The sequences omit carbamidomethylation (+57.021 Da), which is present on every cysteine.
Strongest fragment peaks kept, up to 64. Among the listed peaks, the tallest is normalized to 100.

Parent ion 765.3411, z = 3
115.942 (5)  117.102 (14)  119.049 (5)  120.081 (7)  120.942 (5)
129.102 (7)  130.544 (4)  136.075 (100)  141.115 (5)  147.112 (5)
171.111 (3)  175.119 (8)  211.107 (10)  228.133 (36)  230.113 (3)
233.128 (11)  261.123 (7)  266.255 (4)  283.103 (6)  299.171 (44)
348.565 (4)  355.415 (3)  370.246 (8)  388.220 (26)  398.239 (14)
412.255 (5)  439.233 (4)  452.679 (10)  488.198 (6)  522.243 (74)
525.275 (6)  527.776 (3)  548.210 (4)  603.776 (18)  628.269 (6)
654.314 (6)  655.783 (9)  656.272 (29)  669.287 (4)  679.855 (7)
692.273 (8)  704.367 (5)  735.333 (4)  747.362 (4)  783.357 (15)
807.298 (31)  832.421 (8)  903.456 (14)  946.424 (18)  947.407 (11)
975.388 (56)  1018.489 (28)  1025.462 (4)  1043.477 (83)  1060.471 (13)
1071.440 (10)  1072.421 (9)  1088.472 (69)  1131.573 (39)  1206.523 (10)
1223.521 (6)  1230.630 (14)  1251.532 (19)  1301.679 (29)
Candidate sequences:
- (pyro)-QNGASNHDPALYPYEEHPGSK: 99%
Calculated monoisotopic mass: 2293.0036 Da | Precursor mass error: -0.9 ppm | Intensity explained: 58% | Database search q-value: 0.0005
Labelled peaks:
- 129.102: y1-H2O
- 136.075: Y immonium
- 147.112: y1
- 233.128: internal YP-CO
- 261.123: internal YP
- 283.103: b3
- 388.220: y4
- 452.679: b9++
- 488.198: b10++
- 522.243: y9++
- 525.275: y5
- 603.776: y10++
- 654.314: y6
- 692.273: b7
- 783.357: y7
- 807.298: b8
- 946.424: y8
- 975.388: b10
- 1025.462: y9-H2O
- 1043.477: y9
- 1060.471: a11
- 1071.440: b11-NH3
- 1088.472: b11
- 1251.532: b12

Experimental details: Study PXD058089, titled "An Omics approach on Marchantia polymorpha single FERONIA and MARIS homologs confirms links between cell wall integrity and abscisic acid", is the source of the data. Organism: Marchantia polymorpha. Recorded for this sample: run type: fraction series; material: thallus with rhizoids; pooled conditions: Tak-1, Tak-2, Mpfer-1, Mpmri-1; extract: strong cation exchange fractionation; fraction: SCX fraction 5. The peptides result from digestion with trypsin. Instrument: Q Exactive Plus (fragmentation by HCD).